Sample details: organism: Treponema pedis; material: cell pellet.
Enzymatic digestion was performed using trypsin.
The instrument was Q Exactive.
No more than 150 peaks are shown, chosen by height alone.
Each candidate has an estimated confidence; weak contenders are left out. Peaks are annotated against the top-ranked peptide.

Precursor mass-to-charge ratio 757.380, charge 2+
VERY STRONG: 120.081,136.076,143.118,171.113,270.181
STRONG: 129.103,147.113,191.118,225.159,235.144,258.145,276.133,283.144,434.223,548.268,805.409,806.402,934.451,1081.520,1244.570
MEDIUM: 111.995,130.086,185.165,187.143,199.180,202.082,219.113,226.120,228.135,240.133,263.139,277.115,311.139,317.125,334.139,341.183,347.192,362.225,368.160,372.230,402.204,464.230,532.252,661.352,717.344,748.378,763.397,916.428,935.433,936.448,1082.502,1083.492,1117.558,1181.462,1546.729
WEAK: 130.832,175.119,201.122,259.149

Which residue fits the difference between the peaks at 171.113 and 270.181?
The distance between the peaks is 99.068, which fits the residue mass of valine (V), 99.068.

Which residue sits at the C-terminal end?
Residue: lysine (K).

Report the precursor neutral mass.
A neutral mass of 1512.745 Da follows from (m/z − 1.00728) × 2.

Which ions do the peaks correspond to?
136.076 -> imm(Y), 120.081 -> imm(F), 171.113 -> b_2, 143.118 -> a_2, 270.181 -> b_3, 805.409 -> y_8, 283.144 -> int. YF-CO, 934.451 -> y_9, 1081.520 -> y_10, 129.103 -> y_1-H2O, 434.223 -> y_4, 548.268 -> y_5, 258.145 -> y_2-H2O, 1244.570 -> y_11, 147.113 -> y_1, 235.144 -> int. VY-CO, 130.086 -> y_1-NH3, 916.428 -> y_9-H2O, 311.139 -> int. YF, 748.378 -> y_7, 347.192 -> y_3, 661.352 -> y_6, 263.139 -> int. VY, 228.135 -> int. LN, 334.139 -> int. FEG, 532.252 -> y_10-H2O^2, 202.082 -> int. NS, 201.122 -> int. SL, 259.149 -> y_2-H2O 13C

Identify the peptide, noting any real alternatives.
GLVYFEGSLNSAEK, 99%

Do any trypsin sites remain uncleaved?
There are none.

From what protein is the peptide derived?
Soluble ligand binding domain-containingprotein (TPE_1069, S5ZTV9, Treponema pedis), residues 291 to 304.

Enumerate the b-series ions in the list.
b2 and b3.